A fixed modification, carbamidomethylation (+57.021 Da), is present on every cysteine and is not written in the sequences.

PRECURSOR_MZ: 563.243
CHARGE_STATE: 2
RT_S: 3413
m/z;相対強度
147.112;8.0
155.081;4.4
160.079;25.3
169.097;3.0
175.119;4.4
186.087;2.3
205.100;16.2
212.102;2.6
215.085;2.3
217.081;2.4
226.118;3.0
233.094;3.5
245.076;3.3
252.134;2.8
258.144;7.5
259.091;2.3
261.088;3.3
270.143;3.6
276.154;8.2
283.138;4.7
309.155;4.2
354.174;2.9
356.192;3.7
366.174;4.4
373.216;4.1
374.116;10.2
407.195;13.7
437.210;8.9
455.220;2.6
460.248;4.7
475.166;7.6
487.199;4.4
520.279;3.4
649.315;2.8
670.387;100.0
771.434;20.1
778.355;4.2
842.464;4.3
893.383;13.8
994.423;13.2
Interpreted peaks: 147.11 is y1, 276.15 is y2, 407.20 is y3, 520.28 is y4, 649.32 is y5, 778.36 is y6, 893.38 is y7, 994.42 is y8, 233.09 is b2, 258.14 is y2-H2O, 252.13 is y4-NH3²⁺, 215.09 is b2-H2O, 205.10 is a2, 374.12 is int. DEE, 475.17 is int. TDEE, 487.20 is int. DEEI
Top hit: MTDEEIMEK, 99%
Formula: C45H76N10O19S2
Share of listed intensity explained: 35%
Backbone bonds with an ion: 8 of 8
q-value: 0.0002
Source protein: Serine/threonine-protein kinase PAK 2 (PAK2, Q13177)
Protein's organism: Homo sapiens
Observed mass: 1124.471 Da
Order not fixed by the main ion series: none

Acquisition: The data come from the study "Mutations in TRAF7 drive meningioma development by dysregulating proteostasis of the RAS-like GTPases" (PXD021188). Origin (species): Homo sapiens. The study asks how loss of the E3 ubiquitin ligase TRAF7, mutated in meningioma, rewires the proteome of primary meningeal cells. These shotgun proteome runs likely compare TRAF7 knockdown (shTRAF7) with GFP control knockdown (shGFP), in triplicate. Sample details: material: primary meningeal cells; extract: tryptic digest, total proteome. The proteins were cleaved with trypsin. Which instrument? Q Exactive HF.